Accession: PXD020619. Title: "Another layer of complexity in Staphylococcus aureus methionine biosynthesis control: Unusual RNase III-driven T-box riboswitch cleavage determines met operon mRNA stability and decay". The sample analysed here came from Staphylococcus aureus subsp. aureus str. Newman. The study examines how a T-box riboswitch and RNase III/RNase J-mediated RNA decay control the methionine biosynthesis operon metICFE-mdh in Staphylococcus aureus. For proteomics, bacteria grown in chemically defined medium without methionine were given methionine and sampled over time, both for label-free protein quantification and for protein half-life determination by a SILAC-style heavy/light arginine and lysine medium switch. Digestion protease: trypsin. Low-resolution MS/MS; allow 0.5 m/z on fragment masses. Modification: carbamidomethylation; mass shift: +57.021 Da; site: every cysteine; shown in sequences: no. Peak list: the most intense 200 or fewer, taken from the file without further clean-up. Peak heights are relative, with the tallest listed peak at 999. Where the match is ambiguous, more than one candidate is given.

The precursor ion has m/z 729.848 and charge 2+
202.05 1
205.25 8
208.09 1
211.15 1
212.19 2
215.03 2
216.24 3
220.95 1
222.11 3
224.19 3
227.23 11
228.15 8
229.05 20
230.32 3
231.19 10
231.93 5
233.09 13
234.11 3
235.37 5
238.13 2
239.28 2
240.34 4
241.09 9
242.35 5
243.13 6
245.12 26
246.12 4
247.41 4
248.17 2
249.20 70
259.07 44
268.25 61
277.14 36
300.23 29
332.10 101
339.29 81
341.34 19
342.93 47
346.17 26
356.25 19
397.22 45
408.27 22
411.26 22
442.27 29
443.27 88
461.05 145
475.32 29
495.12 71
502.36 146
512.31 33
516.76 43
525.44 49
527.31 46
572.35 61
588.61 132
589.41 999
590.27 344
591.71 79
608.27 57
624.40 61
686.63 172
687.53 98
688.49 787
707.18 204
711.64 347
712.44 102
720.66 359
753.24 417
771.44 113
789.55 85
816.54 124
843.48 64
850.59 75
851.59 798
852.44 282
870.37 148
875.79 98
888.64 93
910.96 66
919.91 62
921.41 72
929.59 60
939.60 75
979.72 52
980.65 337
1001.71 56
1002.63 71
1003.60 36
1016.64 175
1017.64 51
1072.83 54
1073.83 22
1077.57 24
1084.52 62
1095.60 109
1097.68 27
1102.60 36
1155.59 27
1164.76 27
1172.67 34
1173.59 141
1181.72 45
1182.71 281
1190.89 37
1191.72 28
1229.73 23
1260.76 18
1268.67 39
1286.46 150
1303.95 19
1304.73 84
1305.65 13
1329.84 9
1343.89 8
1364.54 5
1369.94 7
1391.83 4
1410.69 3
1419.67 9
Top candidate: EFSDEYVSYAIK(+8.01) - confident
Elemental formula: C61[13C]6H95N11[15N]2O23 | Calculated mass: 1457.6806 Da | Share of listed intensity explained: 51% | From protein: Argininosuccinate synthase (argG, A6QFH2) | Organism: Staphylococcus aureus | Measured neutral mass: 1457.681 Da | Stretches of unproven order: E1-F2
Ion assignments:
ion	m/z
y2	268.25
y3	339.29
y4	502.36
y5	589.41
y6	688.49
y7	851.59
y8	980.65
y9	1095.60
y10	1182.71
b2	277.14
b5	608.27
b6	771.44
b7	870.37
b11	1304.73
y5-NH3	572.35
y9-H2O	1077.57
b3-H2O	346.17
b9-H2O	1102.60
b10-H2O	1173.59
a2	249.20
precursor-H2O²⁺	720.66
y5 isotope	590.27
b11 isotope	1305.65